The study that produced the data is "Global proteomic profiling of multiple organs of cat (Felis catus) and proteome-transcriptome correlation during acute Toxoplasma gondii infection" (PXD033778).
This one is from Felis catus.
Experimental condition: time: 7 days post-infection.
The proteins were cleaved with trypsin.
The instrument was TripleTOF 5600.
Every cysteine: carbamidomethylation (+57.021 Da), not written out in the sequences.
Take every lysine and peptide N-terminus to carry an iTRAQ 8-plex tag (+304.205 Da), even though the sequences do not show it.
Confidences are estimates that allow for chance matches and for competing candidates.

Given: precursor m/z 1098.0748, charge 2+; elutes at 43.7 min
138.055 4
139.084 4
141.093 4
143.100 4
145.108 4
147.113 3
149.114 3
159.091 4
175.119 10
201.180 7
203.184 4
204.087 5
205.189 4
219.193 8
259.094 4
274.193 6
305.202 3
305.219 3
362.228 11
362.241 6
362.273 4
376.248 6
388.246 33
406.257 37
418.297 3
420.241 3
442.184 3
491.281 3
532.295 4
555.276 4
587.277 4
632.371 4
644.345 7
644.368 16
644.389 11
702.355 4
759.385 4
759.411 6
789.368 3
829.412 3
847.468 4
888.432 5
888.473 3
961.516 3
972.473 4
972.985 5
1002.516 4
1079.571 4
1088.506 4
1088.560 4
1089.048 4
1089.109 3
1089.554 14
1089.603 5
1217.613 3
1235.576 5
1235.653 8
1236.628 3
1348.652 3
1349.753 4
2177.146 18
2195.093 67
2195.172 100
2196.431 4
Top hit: TPESQLFSIEDIQEVR (90%)
Calculated monoisotopic mass: 2194.1424 Da
Bond coverage: 6 of 15
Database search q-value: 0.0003
Protein: Phosphoinositide phospholipase C (PLCD1, A0ABI7WPV0)
Protein positions: 82-97
Species: Felis catus
Observed mass: 2194.135 Da
Residues the ladder does not order: P2-F7, S8-I9, I12-V15
Interpreted peaks: 175.119 is y1, 406.257 is b1, 644.368 is y5, 759.411 is y6, 888.432 is y7, 1088.560 is y9, 1089.554 is precursor-NH3++, 1089.603 is b7-H2O, 1217.613 is y10-H2O